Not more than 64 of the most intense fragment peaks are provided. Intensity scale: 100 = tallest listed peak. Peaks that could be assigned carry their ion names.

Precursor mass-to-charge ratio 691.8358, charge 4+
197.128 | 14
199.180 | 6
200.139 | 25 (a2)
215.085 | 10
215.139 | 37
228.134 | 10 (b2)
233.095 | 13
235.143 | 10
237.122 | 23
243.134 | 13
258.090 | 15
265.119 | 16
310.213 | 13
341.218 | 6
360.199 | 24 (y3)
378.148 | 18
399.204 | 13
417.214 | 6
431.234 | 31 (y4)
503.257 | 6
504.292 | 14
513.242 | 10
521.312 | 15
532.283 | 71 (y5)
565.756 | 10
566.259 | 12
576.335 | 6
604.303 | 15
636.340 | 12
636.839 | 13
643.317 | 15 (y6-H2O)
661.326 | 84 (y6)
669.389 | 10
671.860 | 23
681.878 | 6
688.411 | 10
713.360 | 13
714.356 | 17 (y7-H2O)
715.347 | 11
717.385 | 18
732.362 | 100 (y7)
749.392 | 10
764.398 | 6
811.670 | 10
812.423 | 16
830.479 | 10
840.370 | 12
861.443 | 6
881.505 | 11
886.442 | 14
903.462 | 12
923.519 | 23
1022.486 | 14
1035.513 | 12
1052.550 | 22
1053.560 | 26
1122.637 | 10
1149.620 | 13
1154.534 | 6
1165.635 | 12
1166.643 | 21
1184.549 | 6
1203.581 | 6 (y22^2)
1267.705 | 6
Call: (+43.01)-AIMTYVSSFYHAFSGAQKAETAANR
Estimated probability: 0.55
Other candidates: AIMTYVSSFYHAFSGAQK(+43.01)AETAANR - 0.35
Same sequence; the site is what is uncertain.
Precursor neutral mass: 2763.314 Da

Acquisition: Sampled organism(s): Homo sapiens. Sample details: strain: LoVo. The sample was digested using trypsin. The experiment used HCD for fragmentation.